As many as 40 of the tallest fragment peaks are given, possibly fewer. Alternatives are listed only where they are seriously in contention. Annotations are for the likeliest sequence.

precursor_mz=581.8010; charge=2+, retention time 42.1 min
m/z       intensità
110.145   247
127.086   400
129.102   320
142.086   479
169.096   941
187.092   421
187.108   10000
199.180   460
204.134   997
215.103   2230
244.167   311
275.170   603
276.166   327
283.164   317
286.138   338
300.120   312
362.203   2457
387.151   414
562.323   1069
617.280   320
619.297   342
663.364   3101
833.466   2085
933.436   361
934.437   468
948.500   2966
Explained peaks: 204.134 = y2 | 275.170 = y3 | 362.203 = y4 | 562.323 = y6 | 663.364 = y7 | 833.466 = y9 | 948.500 = y10 | 215.103 = b2 | 387.151 = b4 | 129.102 = y1-H2O | 187.108 = a2 | 286.138 = internal DGL
First choice: DVDGLTSISAGK
How sure: 99%
Not ruled out: none in contention
Mods: none
Calculated mass: 1161.5877 Da
Intensity explained: 82%
Cleavages seen: 8 of 11
Protein match: C-1-tetrahydrofolate synthase, cytoplasmic (MTHFD1, A0A8C0QKM5)
Neutral mass: 1161.587 Da
Order not shown by the fragments: D1-V2, S7-I8, G11-K12

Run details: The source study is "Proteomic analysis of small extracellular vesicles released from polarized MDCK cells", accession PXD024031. The sample under study is from Canis lupus familiaris. The sample was digested using trypsin. The mass spectrometer used for acquisition was Q Exactive.